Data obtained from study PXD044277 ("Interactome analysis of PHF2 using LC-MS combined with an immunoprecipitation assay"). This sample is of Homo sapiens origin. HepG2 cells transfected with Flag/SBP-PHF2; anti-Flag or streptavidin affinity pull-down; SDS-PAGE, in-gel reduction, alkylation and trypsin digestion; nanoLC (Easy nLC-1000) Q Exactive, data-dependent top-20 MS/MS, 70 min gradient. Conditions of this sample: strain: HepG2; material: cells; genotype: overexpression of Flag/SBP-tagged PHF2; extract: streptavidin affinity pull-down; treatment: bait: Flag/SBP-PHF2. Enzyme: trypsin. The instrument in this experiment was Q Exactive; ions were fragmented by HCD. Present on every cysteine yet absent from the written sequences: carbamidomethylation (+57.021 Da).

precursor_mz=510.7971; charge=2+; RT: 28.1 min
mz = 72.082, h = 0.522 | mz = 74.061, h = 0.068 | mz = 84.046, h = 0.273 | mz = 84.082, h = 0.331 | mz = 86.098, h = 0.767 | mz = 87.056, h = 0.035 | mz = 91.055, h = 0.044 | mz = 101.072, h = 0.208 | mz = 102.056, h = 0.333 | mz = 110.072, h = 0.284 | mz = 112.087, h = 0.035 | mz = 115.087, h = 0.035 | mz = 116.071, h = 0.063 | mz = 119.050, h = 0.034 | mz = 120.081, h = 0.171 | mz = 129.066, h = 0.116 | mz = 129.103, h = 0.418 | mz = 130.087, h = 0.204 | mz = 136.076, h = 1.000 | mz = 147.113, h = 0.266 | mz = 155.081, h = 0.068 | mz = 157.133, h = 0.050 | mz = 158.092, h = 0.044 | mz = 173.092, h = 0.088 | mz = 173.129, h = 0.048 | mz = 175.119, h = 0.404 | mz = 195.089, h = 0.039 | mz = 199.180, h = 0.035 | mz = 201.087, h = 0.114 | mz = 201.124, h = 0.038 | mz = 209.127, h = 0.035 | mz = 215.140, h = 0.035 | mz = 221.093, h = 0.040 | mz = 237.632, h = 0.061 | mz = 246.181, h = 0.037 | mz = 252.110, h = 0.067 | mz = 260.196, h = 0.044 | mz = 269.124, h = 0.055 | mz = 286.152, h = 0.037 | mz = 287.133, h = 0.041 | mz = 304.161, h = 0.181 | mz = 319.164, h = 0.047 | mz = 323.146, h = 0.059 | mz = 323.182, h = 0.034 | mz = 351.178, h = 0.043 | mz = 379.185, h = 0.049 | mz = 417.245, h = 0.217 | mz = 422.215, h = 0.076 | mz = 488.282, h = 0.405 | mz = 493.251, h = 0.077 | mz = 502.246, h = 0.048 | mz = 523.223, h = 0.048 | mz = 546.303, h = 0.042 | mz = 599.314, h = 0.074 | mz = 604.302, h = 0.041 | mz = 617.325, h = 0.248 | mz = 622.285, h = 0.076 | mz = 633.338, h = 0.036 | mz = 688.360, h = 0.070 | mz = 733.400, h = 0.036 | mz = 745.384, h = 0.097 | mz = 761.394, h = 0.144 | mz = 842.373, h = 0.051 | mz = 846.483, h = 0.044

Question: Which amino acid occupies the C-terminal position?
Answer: Lysine [K].

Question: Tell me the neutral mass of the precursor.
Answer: Using (m/z − 1.00728) × 2, the mass is 1019.580 Da.

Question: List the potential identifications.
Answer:
1. RELFSQIK (98%)

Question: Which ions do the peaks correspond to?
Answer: 84.046 [imm E-18] | 84.082 [imm K-17] | 86.098 [imm L/I] | 101.072 [imm Q] | 102.056 [imm E] | 112.087 [imm R-17] | 120.081 [imm F] | 129.103 [y1-18] | 130.087 [y1-17] | 147.113 [y1] | 260.196 [y2] | 269.124 [b2-17] | 286.152 [b2] | 546.303 [b4] | 633.338 [b5] | 733.400 [a6] | 761.394 [b6] | 846.483 [y7-18]

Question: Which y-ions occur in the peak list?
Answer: y1 and y2.

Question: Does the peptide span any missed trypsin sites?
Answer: Cleavage did not occur after R1; the total is 1.